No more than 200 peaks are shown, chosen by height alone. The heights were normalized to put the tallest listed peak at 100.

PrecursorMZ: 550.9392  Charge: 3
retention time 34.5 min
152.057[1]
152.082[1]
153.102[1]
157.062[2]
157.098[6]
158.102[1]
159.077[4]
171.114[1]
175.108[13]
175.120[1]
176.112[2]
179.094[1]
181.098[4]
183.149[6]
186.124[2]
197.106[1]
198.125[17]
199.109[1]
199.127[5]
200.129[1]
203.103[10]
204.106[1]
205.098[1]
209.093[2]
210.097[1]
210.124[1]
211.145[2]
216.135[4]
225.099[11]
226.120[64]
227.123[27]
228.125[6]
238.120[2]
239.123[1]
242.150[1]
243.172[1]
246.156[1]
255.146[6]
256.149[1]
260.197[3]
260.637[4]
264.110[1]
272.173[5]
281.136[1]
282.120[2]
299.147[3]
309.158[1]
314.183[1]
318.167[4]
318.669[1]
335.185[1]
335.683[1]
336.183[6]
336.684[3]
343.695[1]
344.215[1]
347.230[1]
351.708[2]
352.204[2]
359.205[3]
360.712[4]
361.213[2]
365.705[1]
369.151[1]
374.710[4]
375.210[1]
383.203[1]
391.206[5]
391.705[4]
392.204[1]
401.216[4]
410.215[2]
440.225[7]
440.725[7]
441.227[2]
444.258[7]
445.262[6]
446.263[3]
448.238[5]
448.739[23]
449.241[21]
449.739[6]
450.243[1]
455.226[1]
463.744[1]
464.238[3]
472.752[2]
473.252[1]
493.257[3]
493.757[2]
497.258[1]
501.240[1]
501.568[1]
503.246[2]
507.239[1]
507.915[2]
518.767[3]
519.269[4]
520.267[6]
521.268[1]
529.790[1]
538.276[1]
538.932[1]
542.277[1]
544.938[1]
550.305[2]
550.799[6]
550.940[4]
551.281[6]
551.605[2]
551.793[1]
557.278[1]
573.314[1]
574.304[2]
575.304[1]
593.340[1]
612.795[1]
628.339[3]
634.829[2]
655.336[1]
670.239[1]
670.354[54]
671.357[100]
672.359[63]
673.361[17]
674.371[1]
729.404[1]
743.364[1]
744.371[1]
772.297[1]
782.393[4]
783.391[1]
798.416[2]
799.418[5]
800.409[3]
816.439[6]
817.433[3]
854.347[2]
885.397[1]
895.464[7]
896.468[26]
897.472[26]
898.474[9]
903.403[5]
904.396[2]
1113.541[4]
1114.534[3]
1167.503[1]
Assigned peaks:
* 260.197 = y2 +KL
* 347.230 = y3 +S
* 628.339 = y6 +GSH
* 743.364 = y7 +D
* 903.403 = y8 +C[Carbamidomethyl]
* 1113.541 = y10 +PL
* 557.278 = y10(2+)
* 225.099 = b2 +HS
* 282.120 = b3 +G
* 410.215 = b4 +K
* 538.276 = b5 +Q
* 318.167 = b6(2+) +P
* 374.710 = b7(2+) +L
* 1167.503 = b11
* 243.172 = y2-17
* 885.397 = y8-18
* 612.795 = y11-17(2+)
* 264.110 = b3-18
* 520.267 = b5-18
* 260.637 = b5-18(2+)
* 309.158 = b6-18(2+)
* 365.705 = b7-18(2+)
* 197.106 = a2
* 544.938 = prec-18(3+)
* 550.940 = prec(3+)
* 318.669 = b6(2+) isotope
* 375.210 = b7(2+) isotope
* 521.268 = b5-18 isotope
* 744.371 = y7 isotope
Match: HSGKQPLC[Carbamidomethyl]DGSHSKL (prob. 90%)
PTMs: carbamidomethylation on C8
Elemental formula: C68H111N23O23S
Theoretical neutral mass: 1649.7944 Da
Precursor error: +0.8 ppm
Share of listed intensity explained: 9%
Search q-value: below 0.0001
From protein: Iron-binding zinc finger CDGSH type domain-containing protein (SPO0943, Q5LUV9)
Position in protein: 66-80
Organism: Ruegeria pomeroyi
Observed mass: 1649.796 Da

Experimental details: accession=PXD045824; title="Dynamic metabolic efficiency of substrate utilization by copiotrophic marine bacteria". Species listed for the study: Alteromonas macleodii and Ruegeria pomeroyi DSS-3. Sample conditions: strain: DSS-3; material: cells; medium: acetate. Digestion was done with trypsin. Acquisition was done on Orbitrap Fusion.